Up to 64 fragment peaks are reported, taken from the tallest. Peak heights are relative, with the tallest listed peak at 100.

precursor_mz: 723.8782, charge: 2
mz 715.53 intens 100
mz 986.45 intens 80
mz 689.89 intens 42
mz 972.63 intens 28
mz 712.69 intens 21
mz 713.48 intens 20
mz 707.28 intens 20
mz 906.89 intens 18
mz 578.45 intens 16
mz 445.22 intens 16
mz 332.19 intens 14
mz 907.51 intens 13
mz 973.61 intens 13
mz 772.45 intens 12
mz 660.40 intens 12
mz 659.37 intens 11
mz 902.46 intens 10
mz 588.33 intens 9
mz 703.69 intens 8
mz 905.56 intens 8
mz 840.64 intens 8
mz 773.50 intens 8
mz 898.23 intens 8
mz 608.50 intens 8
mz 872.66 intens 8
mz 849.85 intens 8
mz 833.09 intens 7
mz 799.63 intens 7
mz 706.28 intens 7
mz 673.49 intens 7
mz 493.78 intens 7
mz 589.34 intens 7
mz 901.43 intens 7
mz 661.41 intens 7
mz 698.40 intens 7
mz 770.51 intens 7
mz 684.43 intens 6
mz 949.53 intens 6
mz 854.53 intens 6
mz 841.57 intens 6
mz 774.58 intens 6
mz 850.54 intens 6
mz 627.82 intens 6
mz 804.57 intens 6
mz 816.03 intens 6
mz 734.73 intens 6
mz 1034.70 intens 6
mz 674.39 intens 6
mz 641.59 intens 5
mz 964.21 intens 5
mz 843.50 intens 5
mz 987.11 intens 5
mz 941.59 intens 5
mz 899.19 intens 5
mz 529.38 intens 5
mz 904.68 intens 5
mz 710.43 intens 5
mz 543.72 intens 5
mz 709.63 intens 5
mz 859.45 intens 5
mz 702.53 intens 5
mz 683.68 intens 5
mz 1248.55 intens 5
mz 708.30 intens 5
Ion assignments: {"529.38": "b(5)-NH3", "588.33": "y(5)", "659.37": "y(6)", "770.51": "b(7)-H2O", "772.45": "y(7)", "859.45": "b(8)", "901.43": "y(8)", "972.63": "y(9)", "973.61": "y(9) iso1"}
Candidate sequences:
#1 QAFQAEIAGWVAR, fairly high
Modified residues: none | Chemical formula: C66H99N19O18 | Monoisotopic mass: 1445.7415 Da | Mass error: +0.2 ppm | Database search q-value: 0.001 | Observed mass: 1445.742 Da | Residues the ladder does not order: Q1-Q4, G9-R13

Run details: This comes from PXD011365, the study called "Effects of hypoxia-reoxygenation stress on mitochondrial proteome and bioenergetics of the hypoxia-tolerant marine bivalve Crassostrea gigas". The sample is from Magallana gigas. Recorded for this sample: material: gill mitochondria; extract: phosphoprotein-enriched mitochondrial proteins. The peptides result from digestion with trypsin. Fragment masses are of low resolution, good to about 0.5 m/z.